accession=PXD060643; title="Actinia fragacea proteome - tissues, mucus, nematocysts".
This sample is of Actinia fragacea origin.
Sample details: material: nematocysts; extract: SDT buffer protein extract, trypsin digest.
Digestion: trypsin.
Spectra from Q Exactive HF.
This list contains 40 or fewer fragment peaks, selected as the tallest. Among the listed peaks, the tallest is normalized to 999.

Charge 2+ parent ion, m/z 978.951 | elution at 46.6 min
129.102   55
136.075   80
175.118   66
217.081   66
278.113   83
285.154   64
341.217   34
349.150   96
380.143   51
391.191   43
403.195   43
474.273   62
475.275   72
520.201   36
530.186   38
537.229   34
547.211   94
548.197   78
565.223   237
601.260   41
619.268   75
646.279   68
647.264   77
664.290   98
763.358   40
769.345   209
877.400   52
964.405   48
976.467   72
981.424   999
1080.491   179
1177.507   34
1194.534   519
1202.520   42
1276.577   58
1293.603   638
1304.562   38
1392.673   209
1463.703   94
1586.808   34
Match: SEYNAVVNVPDTNYSER (confidence 99%)
Modifications: none | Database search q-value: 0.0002 | Order not shown by the fragments: S1-E2, P10-D11, T12-Y14, S15-E16
Assigned peaks:
  981.42 y8
  1293.60 y11
  1194.53 y10
  565.22 b5
  769.35 y6
  1392.67 y12
  1080.49 y9
  664.29 b6
  349.15 internal-YNA
  547.21 b5-H2O
  1463.70 y13
  278.11 internal-YN
  136.08 imm(Y)
  548.20 b5-NH3
  647.26 b6-NH3
  976.47 b9
  646.28 b6-H2O
  175.12 y1
  217.08 b2
  285.15 internal-NAV
  1276.58 y11-NH3
  877.40 b8
  380.14 b3
  964.41 y8-NH3
  391.19 y3
  763.36 b7
  537.23 y4-NH3
  1177.51 y10-NH3